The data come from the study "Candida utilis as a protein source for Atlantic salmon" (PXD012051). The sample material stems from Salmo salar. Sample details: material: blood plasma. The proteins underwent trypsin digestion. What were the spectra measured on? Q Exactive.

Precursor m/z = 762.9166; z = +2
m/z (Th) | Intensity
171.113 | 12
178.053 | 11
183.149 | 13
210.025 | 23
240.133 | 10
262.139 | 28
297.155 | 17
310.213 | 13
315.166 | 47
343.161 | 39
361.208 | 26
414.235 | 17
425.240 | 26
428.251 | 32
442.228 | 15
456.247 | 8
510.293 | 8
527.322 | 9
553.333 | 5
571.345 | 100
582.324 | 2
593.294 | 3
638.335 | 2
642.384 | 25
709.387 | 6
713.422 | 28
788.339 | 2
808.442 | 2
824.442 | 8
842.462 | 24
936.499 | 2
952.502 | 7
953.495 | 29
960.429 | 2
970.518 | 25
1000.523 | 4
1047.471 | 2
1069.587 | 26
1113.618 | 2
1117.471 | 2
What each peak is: {"262.139": "y2+ +DK", "361.208": "y3+ +V", "571.345": "y5+ +PL", "642.384": "y6+ +A", "713.422": "y7+ +A", "842.462": "y8+ +E", "970.518": "y9+ +Q", "1069.587": "y10+ +V", "343.161": "b4+", "456.247": "b5+ +L", "553.333": "y5-H2O+", "952.502": "y9-H2O+", "953.495": "y9-NH3+", "171.113": "a2+", "315.166": "a4+", "428.251": "a5+", "240.133": "int. AAP", "310.213": "int. PLV", "425.240": "int. PLVD"}
Proposed peptide: [+27.9949]-IGSGLVQEAAPLVDK - 0.15; alternatively IGS[+27.9949]GLVQEAAPLVDK - 0.10
Positional isomers that this scan does not fully resolve.